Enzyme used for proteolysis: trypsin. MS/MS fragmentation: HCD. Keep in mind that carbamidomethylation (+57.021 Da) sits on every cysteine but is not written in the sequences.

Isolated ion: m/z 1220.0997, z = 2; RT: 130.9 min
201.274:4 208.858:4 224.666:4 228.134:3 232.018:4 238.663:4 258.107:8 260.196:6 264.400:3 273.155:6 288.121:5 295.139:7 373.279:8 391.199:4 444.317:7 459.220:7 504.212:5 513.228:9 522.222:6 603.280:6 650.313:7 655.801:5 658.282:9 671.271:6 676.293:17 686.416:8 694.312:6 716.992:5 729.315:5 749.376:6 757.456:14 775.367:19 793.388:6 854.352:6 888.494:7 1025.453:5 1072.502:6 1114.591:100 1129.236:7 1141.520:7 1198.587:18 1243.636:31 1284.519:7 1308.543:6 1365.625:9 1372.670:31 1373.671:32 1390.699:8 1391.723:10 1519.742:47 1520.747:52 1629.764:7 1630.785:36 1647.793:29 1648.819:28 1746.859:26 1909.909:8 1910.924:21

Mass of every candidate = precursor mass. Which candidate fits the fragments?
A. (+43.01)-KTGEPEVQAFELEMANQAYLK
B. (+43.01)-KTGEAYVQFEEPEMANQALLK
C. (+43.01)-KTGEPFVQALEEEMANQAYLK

Choose B, (+43.01)-KTGEAYVQFEEPEMANQALLK. b and y ions matched to peaks: 4 for A, 15 for B and 6 for C.

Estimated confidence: very high, 98%
Assigned peaks:
228.134 → int(VQ)
258.107 → int(GEA)
260.196 → y2
273.155 → b2
373.279 → y3
391.199 → int(YVQ)
444.317 → y4
459.220 → b4
513.228 → b5-NH3
676.293 → b6-NH3
686.416 → y6
757.456 → y7
775.367 → b7-NH3
888.494 → y8
1025.453 → b18-NH3^2
1114.591 → y10
1243.636 → y11
1372.670 → y12
1373.671 → y12 isotope
1519.742 → y13
1520.747 → y13 isotope
1630.785 → y14-NH3
1647.793 → y14
1746.859 → y15
1909.909 → y16